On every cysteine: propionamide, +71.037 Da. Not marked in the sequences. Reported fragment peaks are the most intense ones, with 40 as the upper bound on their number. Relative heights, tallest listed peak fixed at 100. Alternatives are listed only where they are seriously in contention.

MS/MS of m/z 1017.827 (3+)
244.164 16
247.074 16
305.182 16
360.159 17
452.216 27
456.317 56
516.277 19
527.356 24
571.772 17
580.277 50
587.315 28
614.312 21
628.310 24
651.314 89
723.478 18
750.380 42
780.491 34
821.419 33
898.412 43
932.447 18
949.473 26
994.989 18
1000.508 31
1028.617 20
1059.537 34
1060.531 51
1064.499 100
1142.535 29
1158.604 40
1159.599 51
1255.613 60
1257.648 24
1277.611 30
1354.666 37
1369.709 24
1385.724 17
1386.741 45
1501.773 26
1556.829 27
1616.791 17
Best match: VSM[Oxidation]ELGGHAPFIVFDSANVDQAVAGAM[Oxidation]ASK
Reliability: firm, 99%
Formula: C132H207N35O44S2
Share of listed intensity explained: 58%
Protein match: Succinate-semialdehyde dehydrogenase (ALDH5A1, A0AAA9TXM1)
Position in protein: 294-323
Precursor neutral mass: 3050.459 Da
Assignments: 1064.499 (y11) | 651.314 (y7) | 1255.613 (b12) | 580.277 (y6) | 898.412 (b9) | 750.380 (y8) | 1354.666 (b13) | 821.419 (y9) | 1000.508 (y11-CH4SO) | 1277.611 (y13) | 1142.535 (b11) | 587.315 (y7-CH4SO) | 452.216 (y4) | 1501.773 (b14) | 949.473 (y10) | 628.310 (b12++) | 516.277 (y6-CH4SO) | 932.447 (y10-NH3) | 571.772 (b11++) | 1616.791 (b15) | 305.182 (y3)

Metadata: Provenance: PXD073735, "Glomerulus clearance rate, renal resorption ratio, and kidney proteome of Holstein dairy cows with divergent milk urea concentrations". The sample was sourced from Bos taurus. Sample conditions: strain: German Holstein; material: kidney cortex and medulla; medium: total mixed ration, 15% crude protein. Proteolytic enzyme: trypsin. Instrument | Q Exactive HF.